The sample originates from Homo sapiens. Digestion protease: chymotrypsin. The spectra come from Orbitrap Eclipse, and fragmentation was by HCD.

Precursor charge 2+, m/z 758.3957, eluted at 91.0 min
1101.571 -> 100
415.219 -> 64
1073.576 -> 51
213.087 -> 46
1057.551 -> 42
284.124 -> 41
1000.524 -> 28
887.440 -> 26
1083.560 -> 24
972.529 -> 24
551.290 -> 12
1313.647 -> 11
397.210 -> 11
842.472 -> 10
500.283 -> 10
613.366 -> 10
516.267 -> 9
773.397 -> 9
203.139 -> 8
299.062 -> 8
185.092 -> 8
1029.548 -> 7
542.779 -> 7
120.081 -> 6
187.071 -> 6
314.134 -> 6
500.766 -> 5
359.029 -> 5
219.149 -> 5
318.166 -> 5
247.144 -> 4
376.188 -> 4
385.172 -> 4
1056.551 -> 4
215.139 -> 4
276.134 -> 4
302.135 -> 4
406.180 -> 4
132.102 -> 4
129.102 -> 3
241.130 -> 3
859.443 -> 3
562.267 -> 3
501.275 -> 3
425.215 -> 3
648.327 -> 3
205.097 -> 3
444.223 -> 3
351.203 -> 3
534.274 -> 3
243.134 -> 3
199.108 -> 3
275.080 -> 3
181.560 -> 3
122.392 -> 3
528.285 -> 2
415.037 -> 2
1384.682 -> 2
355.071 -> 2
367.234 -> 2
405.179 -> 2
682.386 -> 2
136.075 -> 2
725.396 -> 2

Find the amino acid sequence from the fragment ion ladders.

The precursor's neutral mass is 1514.777 Da, given m/z 758.3957 and charge 2+.

y ladder (C-terminus first), start = water + proton (19.018):
y1 132.102: +113.084 = L/I
y2 203.139: +71.037 = A
y3 318.166: +115.027 = D
y4 415.219: +97.053 = P
y5 516.267: +101.048 = T
What remains between the final y ion and the whole peptide (MH+)? 999.52 = a gap of unknown composition

b series, read from the N-terminus, beginning at a proton (1.007):
b? 500.283: +499.276 = a gap of unknown composition
b? 613.366: +113.083 = L/I
b? 773.397: +160.031 = C(+57.02)
b? 887.440: +114.043 = N
b? 1000.524: +113.084 = L/I
b? 1101.571: +101.047 = T
b? 1313.647: +212.076 = a gap that fits D + P (order open)
b? 1384.682: +71.035 = A
Interval from the last b ion to the full peptide (MH+ less H2O): 113.09 = L/I

Together the steps give (499.276 Da)LC[Carbamidomethyl]NLTPDAL, with each open stretch written as its mass. I and L are not distinguished.

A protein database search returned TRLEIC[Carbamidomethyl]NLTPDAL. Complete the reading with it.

499.276 Da is TRLE, whose residues add up to 499.275.
Total: 1514.776 Da calculated, 1514.777 Da from the precursor.

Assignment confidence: near certain, 99%
Annotated peaks: {"y(1)": 132.10, "int(PD-CO)": 185.09, "int(DA)": 187.07, "int(TP)": 199.11, "y(2)": 203.14, "int(PD)": 213.09, "int(LT)": 215.14, "b(2)-NH3": 241.13, "int(LE)": 243.13, "int(C[Carbamidomethyl]N)": 275.08, "int(PDA)": 284.12, "int(TPD)": 314.13, "y(3)": 318.17, "int(TPDA)": 385.17, "y(4)-H2O": 397.21, "y(4)": 415.22, "b(7)^2": 444.22, "b(4)": 500.28, "b(8)^2": 500.77, "y(5)": 516.27, "b(9)-NH3^2": 542.78, "b(9)^2": 551.29, "b(5)": 613.37, "b(11)-H2O^2": 648.33, "b(6)": 773.40, "a(7)": 859.44, "b(7)": 887.44, "a(8)": 972.53, "b(8)": 1000.52, "a(9)": 1073.58, "b(9)-H2O": 1083.56, "b(9)": 1101.57, "b(11)": 1313.65, "b(12)": 1384.68}